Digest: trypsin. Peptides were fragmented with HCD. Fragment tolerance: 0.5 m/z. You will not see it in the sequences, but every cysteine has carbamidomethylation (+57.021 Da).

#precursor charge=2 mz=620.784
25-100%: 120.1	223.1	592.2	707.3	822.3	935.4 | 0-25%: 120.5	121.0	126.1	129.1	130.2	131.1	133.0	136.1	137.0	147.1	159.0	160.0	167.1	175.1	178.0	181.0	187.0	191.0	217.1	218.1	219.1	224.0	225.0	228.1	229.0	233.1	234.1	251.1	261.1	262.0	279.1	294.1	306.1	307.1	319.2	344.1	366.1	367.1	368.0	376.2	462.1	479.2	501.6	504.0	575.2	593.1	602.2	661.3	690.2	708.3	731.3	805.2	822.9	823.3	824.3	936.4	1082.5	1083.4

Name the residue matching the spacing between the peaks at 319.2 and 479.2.
Measured gap 160.0 versus residue mass 160.0: a match to cysteine (C) with carbamidomethylation.

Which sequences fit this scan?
{"SAFIDDLCGSR": "almost certain"}

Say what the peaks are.
175.1: y1
319.2: y3
479.2: y4
592.2: y5
707.3: y6
822.3: y7
935.4: y8
1082.5: y9
159.0: b2
306.1: b3
462.1: y4-17
575.2: y5-17
690.2: y6-17
805.2: y7-17
131.1: a2
120.1: imm F
593.1: y5 M+1
708.3: y6 M+1
936.4: y8 M+1
1083.4: y9 M+1

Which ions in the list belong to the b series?
b2 and b3.